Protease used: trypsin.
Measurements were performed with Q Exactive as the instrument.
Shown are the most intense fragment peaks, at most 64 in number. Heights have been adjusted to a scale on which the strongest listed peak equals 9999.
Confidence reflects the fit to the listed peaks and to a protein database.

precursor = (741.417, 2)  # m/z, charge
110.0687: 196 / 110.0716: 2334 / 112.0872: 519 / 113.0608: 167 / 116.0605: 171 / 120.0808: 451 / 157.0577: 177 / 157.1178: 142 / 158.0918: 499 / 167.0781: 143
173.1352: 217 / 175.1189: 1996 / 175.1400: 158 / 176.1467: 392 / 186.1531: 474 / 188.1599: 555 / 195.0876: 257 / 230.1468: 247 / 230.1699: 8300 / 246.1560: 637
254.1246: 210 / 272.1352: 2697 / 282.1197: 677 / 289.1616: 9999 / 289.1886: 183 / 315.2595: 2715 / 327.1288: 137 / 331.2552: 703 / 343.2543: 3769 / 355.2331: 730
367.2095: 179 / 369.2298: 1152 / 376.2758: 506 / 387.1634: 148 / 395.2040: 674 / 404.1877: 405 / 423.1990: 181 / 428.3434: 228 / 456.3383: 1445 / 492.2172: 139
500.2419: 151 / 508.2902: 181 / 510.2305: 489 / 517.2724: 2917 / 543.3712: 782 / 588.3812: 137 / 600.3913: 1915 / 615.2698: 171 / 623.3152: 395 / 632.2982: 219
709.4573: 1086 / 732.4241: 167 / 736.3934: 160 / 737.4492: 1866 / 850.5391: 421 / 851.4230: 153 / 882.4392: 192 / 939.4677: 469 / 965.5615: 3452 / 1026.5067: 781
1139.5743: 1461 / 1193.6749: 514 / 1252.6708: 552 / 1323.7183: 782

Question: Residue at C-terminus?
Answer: Arginine, R.

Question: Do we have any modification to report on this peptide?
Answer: Yes, report a TMT 6/10/11-plex tag on the N-terminus.

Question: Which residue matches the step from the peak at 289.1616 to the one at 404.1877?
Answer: The difference is 115.0261, which corresponds to aspartate (D), residue mass 115.0269.

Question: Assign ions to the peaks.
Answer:
175.1189  y1 +R
289.1616  y2 +N
404.1877  y3 +D
517.2724  y4 +L
632.2982  y5 +D
882.4392  y7 +HI
939.4677  y8 +G
1026.5067  y9 +S
1139.5743  y10 +I
343.2543  b1 +[+229.1629]-I
456.3383  b2 +I
543.3712  b3 +S
600.3913  b4 +G
737.4492  b5 +H
369.2298  b5++
850.5391  b6 +I
965.5615  b7 +D
1193.6749  b9 +LD
158.0918  y1-NH3
272.1352  y2-NH3
387.1634  y3-NH3
500.2419  y4-NH3
615.2698  y5-NH3
315.2595  a1
428.3434  a2
709.4573  a5
195.0876  internal-GH
282.1197  internal-SGH
395.2040  internal-ISGH
423.1990  internal-GHID
110.0716  immonium H
112.0872  immonium R-NH3
230.1699  tag ion

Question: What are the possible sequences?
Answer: [+229.1629]-IISGHIDLDNR
Probability: 99%